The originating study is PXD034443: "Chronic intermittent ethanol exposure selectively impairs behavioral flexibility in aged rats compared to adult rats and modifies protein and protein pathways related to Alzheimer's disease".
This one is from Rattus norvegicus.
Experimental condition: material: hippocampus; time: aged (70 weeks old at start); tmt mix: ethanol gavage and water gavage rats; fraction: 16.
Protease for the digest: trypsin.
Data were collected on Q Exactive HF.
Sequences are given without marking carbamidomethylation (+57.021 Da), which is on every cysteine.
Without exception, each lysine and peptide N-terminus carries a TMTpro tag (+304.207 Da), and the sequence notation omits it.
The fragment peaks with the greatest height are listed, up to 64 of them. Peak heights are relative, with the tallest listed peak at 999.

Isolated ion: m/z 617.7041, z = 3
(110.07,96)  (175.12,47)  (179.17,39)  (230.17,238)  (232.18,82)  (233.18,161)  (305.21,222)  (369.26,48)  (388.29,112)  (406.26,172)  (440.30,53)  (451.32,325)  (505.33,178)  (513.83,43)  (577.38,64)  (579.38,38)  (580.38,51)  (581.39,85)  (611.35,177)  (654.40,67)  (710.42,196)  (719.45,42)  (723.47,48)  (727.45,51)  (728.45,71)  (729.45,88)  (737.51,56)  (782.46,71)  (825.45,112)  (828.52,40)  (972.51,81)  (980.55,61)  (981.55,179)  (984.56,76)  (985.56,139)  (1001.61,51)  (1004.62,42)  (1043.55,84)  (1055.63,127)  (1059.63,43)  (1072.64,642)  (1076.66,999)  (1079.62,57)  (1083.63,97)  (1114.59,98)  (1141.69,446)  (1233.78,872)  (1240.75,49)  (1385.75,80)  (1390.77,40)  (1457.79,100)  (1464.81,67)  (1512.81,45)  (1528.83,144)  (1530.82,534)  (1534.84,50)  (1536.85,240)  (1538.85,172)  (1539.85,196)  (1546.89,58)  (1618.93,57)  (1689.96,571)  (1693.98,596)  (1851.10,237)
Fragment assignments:
451.32 → y1+ +K
611.35 → y2+ +C
710.42 → y3+ +V
825.45 → y4+ +D
972.51 → y5+ +F
1043.55 → y6+ +A
1114.59 → y7+ +A
737.51 → b1+ +K
369.26 → b1++
440.30 → b3++ +AA
513.83 → b4++ +F
1141.69 → b5+ +D
1240.75 → b6+ +V
1851.10 → parent+
305.21 → tag ion
Peptide call: KAAFDVCK, probability 0.99
Mods: only the fixed ones
Elemental formula: C65[13C]21H142N14[15N]6O21S
Calculated mass: 1850.0906 Da
Precursor mass error: -0.1 ppm
Explained intensity: 21%
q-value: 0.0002
Source protein: Neuronal pentraxin receptor (Nptxr, O35764)
Residues: 482-489
Species: Rattus norvegicus
Neutral mass: 1850.090 Da